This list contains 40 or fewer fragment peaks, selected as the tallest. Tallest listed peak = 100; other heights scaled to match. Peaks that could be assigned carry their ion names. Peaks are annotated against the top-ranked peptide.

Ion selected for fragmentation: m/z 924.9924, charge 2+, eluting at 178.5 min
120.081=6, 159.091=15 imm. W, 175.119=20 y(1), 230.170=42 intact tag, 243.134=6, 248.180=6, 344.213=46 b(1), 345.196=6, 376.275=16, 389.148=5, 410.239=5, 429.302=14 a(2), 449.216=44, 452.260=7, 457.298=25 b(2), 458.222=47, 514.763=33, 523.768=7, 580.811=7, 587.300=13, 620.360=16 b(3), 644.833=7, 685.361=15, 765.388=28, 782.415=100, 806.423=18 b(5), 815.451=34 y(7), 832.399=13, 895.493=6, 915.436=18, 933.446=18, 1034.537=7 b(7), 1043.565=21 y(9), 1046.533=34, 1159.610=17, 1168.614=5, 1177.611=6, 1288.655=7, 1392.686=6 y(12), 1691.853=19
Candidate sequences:
1. (tmt)-NLYADIDAAWQALR (0.90)
Mods: a TMT 6/10/11-plex tag on the N-terminus
Elemental formula: C81[13C]4H130N21[15N]O24
Intensity explained: 34%
Backbone bonds with an ion: 6 of 13
Observed mass: 1847.970 Da
Order not fixed by the main ion series: A4-D5, I6-D7, A8-L13

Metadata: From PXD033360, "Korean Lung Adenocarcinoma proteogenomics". The sample analysed here came from Homo sapiens. Sample details: material: lung tissue; clinical group: never-smoker lung adenocarcinoma without EGFR or ALK alteration; extract: tryptic peptides, high-pH reversed-phase fraction, global proteome; fraction: 24. Proteins were proteolysed with trypsin. Fragmentation by HCD; spectra measured on Q Exactive.